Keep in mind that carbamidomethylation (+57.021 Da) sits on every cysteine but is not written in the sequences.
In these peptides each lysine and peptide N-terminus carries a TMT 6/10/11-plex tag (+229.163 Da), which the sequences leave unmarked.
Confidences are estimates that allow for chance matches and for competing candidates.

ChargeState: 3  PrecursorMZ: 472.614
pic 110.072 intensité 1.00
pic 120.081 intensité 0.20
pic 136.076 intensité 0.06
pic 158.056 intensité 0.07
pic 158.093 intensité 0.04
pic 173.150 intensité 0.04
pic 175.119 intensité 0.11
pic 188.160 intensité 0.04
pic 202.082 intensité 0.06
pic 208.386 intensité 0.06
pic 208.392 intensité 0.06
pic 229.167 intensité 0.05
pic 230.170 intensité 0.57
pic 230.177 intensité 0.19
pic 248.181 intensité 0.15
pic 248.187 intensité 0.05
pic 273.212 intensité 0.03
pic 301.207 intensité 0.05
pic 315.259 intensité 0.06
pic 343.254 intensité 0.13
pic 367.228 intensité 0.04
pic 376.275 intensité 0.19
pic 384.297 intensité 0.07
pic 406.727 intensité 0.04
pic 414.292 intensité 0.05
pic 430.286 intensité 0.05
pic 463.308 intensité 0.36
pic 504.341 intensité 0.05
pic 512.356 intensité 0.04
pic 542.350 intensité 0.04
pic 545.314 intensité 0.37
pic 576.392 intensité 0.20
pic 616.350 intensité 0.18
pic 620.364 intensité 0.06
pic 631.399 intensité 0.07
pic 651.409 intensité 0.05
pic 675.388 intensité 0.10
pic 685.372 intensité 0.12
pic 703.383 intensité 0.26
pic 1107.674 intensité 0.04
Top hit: LSDASHLSK (99%)
Mods: only the fixed ones
Elemental formula: C56[13C]8H108N14[15N]2O19
Monoisotopic mass: 1414.8186 Da
Explained intensity: 67%
Protein match: Zinc finger protein 609 (ZNF609, O15014)
Protein positions: 1101-1109
Species: Homo sapiens
Residues whose order the peaks leave open: none
Fragment matches: 110.072 [Imm-H] | 230.170 [tag ion] | 315.259 [a1] | 343.254 [b1] | 376.275 [y1] | 430.286 [b2] | 463.308 [y2] | 545.314 [b3] | 576.392 [y3] | 616.350 [b4] | 675.388 [a5] | 685.372 [b5-18] | 703.383 [b5]

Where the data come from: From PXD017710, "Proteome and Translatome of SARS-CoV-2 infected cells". Organism(s): Homo sapiens. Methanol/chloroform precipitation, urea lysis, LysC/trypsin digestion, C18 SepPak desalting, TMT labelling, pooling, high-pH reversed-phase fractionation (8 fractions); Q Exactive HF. Recorded for this sample: run type: fraction series; material: cells; fraction: 8. Protease used: trypsin. Recorded with HCD fragmentation (instrument: Q Exactive HF).